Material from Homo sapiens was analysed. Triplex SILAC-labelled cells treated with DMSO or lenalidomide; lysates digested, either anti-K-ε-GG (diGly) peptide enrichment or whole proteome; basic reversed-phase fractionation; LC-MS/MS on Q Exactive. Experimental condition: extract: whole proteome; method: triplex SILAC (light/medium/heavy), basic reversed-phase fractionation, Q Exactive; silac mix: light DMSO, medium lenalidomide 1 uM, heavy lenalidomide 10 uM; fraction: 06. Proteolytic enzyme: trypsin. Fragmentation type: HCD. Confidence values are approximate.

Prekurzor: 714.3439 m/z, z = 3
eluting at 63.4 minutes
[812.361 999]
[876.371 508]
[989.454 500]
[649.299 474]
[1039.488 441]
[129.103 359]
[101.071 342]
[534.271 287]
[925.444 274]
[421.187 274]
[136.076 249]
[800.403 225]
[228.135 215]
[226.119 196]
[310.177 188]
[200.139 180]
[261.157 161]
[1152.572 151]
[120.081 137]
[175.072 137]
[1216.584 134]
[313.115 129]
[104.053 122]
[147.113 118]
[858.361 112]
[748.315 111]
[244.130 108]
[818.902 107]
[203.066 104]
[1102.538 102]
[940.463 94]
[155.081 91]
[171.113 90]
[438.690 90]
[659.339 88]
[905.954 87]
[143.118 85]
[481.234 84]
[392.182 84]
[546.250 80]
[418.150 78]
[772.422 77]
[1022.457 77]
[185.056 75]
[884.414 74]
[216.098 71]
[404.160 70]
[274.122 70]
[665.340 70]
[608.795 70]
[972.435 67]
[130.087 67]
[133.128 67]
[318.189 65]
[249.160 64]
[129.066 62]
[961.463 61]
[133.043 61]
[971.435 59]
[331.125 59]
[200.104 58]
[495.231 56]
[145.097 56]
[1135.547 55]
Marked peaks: 147.113 -> y1 +K, 261.157 -> y2 +N, 421.187 -> y3 +C(cam), 534.271 -> y4 +L, 649.299 -> y5 +D, 812.361 -> y6 +Y, 925.444 -> y7 +I, 1039.488 -> y8 +N, 1152.572 -> y9 +L, 905.954 -> y15++, 203.066 -> b2 +DS, 331.125 -> b3 +Q, 748.315 -> b7, 876.371 -> b8 +Q, 438.690 -> b8++, 989.454 -> b9 +I, 495.231 -> b9++, 1102.538 -> b10 +L, 1216.584 -> b11 +N, 608.795 -> b11++, 665.340 -> b12++ +I, 129.103 -> y1-H2O, 130.087 -> y1-NH3, 244.130 -> y2-NH3, 404.160 -> y3-NH3, 1022.457 -> y8-NH3, 1135.547 -> y9-NH3, 961.463 -> y16-NH3++, 185.056 -> b2-H2O, 313.115 -> b3-H2O, 858.361 -> b8-H2O, 972.435 -> b9-NH3, 175.072 -> a2, 200.139 -> internal LN-CO, 216.098 -> internal SQ, 228.135 -> internal LN, 274.122 -> internal LC(cam), 392.182 -> internal IYD, 101.071 -> immonium Q, 133.043 -> immonium C(cam), 136.076 -> immonium Y
Suggested sequence: DSQSSDKQILNIYDLC(cam)NK [very high, 99%]
Modifications: carbamidomethylation on C16
Formula: C89H145N25O34S
Calculated monoisotopic mass: 2140.0106 Da
Bonds covered: 13 of 17
Taxon: Homo sapiens
Precursor neutral mass: 2140.010 Da